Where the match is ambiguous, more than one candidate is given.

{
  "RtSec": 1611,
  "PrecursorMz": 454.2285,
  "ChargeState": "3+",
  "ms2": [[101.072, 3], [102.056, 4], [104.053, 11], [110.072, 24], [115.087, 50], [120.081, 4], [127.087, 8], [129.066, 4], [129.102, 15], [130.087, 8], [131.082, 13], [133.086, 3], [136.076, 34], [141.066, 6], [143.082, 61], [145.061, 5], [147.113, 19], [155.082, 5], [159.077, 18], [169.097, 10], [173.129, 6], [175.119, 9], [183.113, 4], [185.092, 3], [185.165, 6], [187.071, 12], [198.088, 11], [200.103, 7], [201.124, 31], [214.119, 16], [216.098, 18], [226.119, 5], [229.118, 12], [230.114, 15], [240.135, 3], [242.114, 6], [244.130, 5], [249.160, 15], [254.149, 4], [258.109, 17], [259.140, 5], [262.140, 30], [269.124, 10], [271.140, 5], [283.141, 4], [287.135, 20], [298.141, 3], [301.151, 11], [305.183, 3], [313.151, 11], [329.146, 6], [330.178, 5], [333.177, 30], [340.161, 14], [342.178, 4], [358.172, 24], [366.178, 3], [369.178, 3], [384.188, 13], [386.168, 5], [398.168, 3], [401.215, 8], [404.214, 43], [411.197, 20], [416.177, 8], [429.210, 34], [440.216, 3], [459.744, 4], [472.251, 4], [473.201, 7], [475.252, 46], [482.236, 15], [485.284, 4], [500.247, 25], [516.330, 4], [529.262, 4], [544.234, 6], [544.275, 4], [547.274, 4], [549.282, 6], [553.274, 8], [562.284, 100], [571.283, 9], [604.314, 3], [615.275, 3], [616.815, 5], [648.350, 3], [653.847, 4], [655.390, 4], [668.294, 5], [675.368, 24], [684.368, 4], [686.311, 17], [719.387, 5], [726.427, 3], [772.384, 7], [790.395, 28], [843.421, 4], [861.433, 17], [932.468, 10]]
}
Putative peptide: AAASGAAADLSAAADK (almost certain, 99%)
Elemental formula: C55H93N17O23; Precursor error: +0.5 ppm; Explained intensity: 75%; Backbone bonds with an ion: 14 of 15; Source protein: LIPOPROTEIN (H16_A3341, Q0K6G1); Position in protein: 61-76; Taxon: Cupriavidus necator; Order taken from the database: none
Fragment annotation: 562.284 is y6; 143.082 is b2; 115.087 is a2; 475.252 is y5; 404.214 is y4; 429.210 is b6; 201.124 is int. LS; 262.140 is y2; 333.177 is y3; 790.395 is y8; 500.247 is b7; 358.172 is b5; 675.368 is y7; 411.197 is b6-H2O; 287.135 is int. AASG; 147.113 is y1; 216.098 is int. ASG; 159.077 is int. AS; 258.109 is int. AAD; 686.311 is b9; 861.433 is y9; 214.119 is b3; 129.102 is y1-H2O; 230.114 is int. AAS; 482.236 is b7-H2O; 340.161 is b5-H2O; 131.082 is int. AS-CO; 187.071 is int. AD; 229.118 is int. DL; 198.088 is int. ASG-H2O; 301.151 is b4; 932.468 is y10; 571.283 is b8; 130.087 is y1-NH3; 401.215 is a6; 553.274 is b8-H2O; 200.103 is int. GAA; 772.384 is y8-H2O; 329.146 is int. AAAD; 141.066 is int. AS-H2O; 173.129 is int. LS-CO; 145.061 is int. SG; 330.178 is a5; 271.140 is int. GAAA; 244.130 is y2-H2O; 668.294 is b9-H2O; 472.251 is a7; 183.113 is int. LS-H2O; 283.141 is b4-H2O; 544.275 is y6-H2O; 129.066 is int. GA; 843.421 is y9-H2O; 101.072 is int. GA-CO

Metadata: Sample source (organism): Cupriavidus necator H16. The sample: strain: H16 (DSM 428); genome: GCA_000009285.2; material: whole cells; setting: chemostat steady state; medium: minimal medium, ammonium limitation (fructose carbon source); dilution rate: 0.25 per hour. The protease here was trypsin. Acquisition details: instrument Q Exactive HF, fragmentation HCD.